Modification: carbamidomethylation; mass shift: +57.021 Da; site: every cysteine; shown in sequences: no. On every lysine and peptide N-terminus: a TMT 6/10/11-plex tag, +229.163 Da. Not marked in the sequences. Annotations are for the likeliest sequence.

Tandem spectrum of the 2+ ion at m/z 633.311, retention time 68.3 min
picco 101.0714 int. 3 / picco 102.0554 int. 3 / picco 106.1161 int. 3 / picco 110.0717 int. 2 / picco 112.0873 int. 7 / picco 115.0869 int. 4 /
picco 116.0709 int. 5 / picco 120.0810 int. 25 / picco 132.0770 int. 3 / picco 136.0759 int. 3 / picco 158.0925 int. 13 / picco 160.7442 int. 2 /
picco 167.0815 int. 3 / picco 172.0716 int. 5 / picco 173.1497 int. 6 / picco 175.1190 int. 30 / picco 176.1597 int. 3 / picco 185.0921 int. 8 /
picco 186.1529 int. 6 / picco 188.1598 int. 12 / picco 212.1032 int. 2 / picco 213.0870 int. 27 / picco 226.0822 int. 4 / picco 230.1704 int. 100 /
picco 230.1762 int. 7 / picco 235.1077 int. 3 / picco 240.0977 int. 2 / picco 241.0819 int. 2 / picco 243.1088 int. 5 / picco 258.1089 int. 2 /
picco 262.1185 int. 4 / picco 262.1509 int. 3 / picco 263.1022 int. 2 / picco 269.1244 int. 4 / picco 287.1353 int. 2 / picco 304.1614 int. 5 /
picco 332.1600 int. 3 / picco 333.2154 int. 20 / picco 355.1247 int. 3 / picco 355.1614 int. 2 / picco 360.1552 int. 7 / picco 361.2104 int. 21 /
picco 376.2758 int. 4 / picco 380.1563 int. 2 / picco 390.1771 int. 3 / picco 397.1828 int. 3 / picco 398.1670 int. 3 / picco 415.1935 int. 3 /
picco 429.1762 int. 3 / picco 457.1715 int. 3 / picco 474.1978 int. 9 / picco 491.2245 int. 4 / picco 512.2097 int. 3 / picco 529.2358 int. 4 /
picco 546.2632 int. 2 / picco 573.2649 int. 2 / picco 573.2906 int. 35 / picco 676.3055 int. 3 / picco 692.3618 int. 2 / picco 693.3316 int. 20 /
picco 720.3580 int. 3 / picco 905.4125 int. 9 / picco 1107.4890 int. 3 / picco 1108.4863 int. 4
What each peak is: 175.12 (y1), 304.16 (y2), 546.26 (y4), 693.33 (y5), 905.41 (y7), 361.21 (b1), 573.29 (b3), 720.36 (b4), 158.09 (y1-NH3), 287.14 (y2-NH3), 415.19 (y3-NH3), 529.24 (y4-NH3), 676.31 (y5-NH3), 333.22 (a1), 692.36 (a4), 360.16 (PDF internal), 390.18 (FNQ internal), 474.20 (PDFN internal), 101.07 (immonium Q), 102.06 (immonium E), 112.09 (immonium R-NH3), 120.08 (immonium F), 230.17 (whole tag)
Best candidate: MPDFNQER, 0.99
Mods: only the fixed ones
Chemical formula: C51[13C]4H85N14[15N]O17S
Calculated mass: 1264.6073 Da
Intensity explained: 66%
Bond coverage: 5 of 7
Residues whose order the peaks leave open: P2-D3, N5-Q6

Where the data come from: This one is from Drosophila melanogaster. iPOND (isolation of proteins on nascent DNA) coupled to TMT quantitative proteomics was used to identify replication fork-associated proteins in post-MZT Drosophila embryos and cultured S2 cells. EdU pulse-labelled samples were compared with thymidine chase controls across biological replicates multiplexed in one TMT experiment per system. Sample conditions: material: whole embryos; time: 3-5 h after egg laying (post-MZT); extract: iPOND streptavidin pull-down of EdU-labelled nascent chromatin; multiplexed conditions: EdU pulse and thymidine chase replicates. The protease used was trypsin. The method of fragmentation was HCD.